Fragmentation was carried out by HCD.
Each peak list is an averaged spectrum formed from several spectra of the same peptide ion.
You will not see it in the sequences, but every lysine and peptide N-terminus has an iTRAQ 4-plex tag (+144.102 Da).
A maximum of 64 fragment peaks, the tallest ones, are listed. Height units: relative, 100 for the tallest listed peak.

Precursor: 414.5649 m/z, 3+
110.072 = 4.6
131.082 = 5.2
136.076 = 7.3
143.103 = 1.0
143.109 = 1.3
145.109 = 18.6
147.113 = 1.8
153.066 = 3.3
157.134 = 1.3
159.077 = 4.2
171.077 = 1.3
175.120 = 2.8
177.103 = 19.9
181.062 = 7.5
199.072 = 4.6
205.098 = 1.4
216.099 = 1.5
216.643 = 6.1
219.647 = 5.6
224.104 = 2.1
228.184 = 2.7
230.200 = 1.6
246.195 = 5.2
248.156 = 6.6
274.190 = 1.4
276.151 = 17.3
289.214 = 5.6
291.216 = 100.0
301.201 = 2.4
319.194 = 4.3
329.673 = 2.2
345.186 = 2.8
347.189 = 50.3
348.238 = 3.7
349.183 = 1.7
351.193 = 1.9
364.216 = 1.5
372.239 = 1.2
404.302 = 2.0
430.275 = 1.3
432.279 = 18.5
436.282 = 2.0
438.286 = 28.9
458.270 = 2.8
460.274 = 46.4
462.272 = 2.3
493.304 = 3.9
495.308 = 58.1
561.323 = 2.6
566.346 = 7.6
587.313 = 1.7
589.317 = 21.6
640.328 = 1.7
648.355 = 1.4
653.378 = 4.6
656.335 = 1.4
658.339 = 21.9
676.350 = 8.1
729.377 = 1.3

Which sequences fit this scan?
MAIESAGFK, confident

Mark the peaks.
y1 (291.216), y3 (495.308), b2 (347.189), b3 (460.274), y2 (438.286), b5-H2O (658.339), b4 (589.317), internal GF-CO (177.103), intact tag (145.109), a3 (432.279), b1 (276.151), b5 (676.350), y4 (566.346), y3++ (248.156), y2++ (219.647), internal SA-CO (131.082), y5 (653.378), a2 (319.194), internal SA (159.077), a4 (561.323), internal SAG (216.099), a5 (648.355), internal GF (205.098), y1-NH3 (274.190), b6-H2O (729.377)

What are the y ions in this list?
y1, y2, y3, y4 and y5.